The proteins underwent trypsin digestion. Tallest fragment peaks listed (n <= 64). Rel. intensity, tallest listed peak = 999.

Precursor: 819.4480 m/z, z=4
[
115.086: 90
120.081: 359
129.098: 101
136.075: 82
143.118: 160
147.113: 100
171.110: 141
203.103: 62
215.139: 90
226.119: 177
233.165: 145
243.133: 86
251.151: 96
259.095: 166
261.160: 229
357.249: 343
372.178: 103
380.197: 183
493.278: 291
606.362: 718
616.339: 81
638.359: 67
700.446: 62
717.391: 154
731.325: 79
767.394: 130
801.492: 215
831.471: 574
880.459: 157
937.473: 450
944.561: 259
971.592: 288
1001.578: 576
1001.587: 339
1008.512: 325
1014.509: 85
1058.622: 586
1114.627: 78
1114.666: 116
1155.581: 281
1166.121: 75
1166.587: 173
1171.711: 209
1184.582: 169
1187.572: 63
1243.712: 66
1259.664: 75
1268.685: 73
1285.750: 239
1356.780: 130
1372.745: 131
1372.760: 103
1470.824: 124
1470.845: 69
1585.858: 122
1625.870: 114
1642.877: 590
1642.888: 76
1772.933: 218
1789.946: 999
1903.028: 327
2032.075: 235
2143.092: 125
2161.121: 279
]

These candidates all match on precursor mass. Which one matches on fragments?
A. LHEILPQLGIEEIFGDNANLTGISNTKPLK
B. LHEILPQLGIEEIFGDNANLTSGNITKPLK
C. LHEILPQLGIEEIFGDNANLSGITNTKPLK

LHEILPQLGIEEIFGDNANLSGITNTKPLK, labeled C. Per candidate, the matched b and y ions number 25 for A, 24 for B and 27 for C.

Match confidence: confident, 99%
Peak assignments: immonium F = 120.08; y1 = 147.11; internal IT = 215.14; internal PQ = 226.12; internal IF-CO = 233.17; internal EI = 243.13; b2 = 251.15; internal EE = 259.10; internal IF = 261.16; y3 = 357.25; internal IEE = 372.18; b3 = 380.20; b4 = 493.28; b5 = 606.36; y6 = 700.45; y7 = 801.49; b7 = 831.47; b8 = 944.56; y9 = 971.59; b9 = 1001.58; y10 = 1058.62; b10 = 1114.67; y22++ = 1166.12; y11 = 1171.71; b11 = 1243.71; y12 = 1285.75; y13 = 1356.78; b12 = 1372.75; y14 = 1470.82; y15 = 1585.86; y16-NH3 = 1625.87; y16 = 1642.88; y17-NH3 = 1772.93; y17 = 1789.95; y18 = 1903.03; y19 = 2032.08; y20-H2O = 2143.09; y20 = 2161.12